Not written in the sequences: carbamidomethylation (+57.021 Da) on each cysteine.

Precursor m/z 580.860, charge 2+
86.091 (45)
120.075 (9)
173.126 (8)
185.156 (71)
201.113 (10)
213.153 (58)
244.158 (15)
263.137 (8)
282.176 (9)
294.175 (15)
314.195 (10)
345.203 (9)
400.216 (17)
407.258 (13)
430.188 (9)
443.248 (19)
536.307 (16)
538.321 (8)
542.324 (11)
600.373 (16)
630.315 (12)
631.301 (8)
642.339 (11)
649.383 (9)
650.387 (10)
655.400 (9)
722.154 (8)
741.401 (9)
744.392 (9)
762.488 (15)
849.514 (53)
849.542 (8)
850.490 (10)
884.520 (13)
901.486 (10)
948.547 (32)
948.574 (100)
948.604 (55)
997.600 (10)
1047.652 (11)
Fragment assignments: 948.574 (y8), 849.514 (y7), 443.248 (int SILE), 536.307 (y4), 762.488 (y6), 407.258 (y3), 1047.652 (y9), 649.383 (y5), 849.542 (b8-H2O)
Call: IVVSILEIFK
Confidence: confident
Elemental formula: C57H97N11O14 | Explained intensity: 31% | Bond coverage: 7 of 9 | Source protein: Small ribosomal subunit protein uS8 (rpsH, P66621) | Species: Helicobacter pylori | Measured neutral mass: 1159.705 Da

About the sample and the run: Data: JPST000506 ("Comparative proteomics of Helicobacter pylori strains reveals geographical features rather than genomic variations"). Conditions of this sample: organism: Helicobacter pylori. Digestion enzyme: trypsin.